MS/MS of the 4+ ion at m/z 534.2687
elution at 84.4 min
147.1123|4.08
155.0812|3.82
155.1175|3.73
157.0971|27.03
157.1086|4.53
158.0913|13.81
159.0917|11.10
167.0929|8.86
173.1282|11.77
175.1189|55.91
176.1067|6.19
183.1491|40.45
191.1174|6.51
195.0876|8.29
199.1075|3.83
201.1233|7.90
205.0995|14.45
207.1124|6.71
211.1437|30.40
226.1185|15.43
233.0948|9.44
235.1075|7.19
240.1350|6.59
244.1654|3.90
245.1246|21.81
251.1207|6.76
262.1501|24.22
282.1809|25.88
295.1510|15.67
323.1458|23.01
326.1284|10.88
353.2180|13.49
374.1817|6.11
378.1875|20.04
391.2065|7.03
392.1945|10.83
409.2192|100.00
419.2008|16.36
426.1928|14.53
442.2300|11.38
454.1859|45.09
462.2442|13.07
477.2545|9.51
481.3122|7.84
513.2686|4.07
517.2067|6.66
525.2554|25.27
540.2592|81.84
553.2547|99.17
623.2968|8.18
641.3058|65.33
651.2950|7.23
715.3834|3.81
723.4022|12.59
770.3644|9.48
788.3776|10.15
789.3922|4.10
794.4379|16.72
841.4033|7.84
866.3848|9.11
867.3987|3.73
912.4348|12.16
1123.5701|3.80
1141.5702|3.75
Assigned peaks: 175.1189 (y1 +R); 262.1501 (y2 +S); 409.2192 (y3 +F); 540.2592 (y4 +M); 641.3058 (y5 +T); 788.3776 (y6 +F); 323.1458 (b4); 454.1859 (b5 +M); 553.2547 (b6 +V); 866.3848 (b9 +PTD); 157.1086 (y1-18); 245.1246 (y2-17); 391.2065 (y3-18); 392.1945 (y3-17); 623.2968 (y5-18); 770.3644 (y6-18); 841.4033 (y7-18); 912.4348 (y8-18); 513.2686 (y9-18^2); 789.3922 (b16-17^2); 158.0913 (a3); 295.1510 (a4); 426.1928 (a5); 167.0929 (internal-GH-28); 183.1491 (internal-PL-28); 195.0876 (internal-GH); 199.1075 (internal-PT); 205.0995 (internal-TM-28); 207.1124 (internal-FS-28); 211.1437 (internal-PL); 233.0948 (internal-TM); 235.1075 (internal-FS); 282.1809 (internal-PLA); 326.1284 (internal-GHM); 353.2180 (internal-PLAA); 442.2300 (internal-PTDK)
Candidates, best first:
* GAGHMVPTDKPLAAFTMFSR (confidence 99%)
Modified residues: none
Molecular formula: C95H148N26O26S2
Calculated mass: 2133.0500 Da
Precursor error: -2.0 ppm

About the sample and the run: Derived from Equus caballus. Enzyme: trypsin. Fragmentation was done with HCD.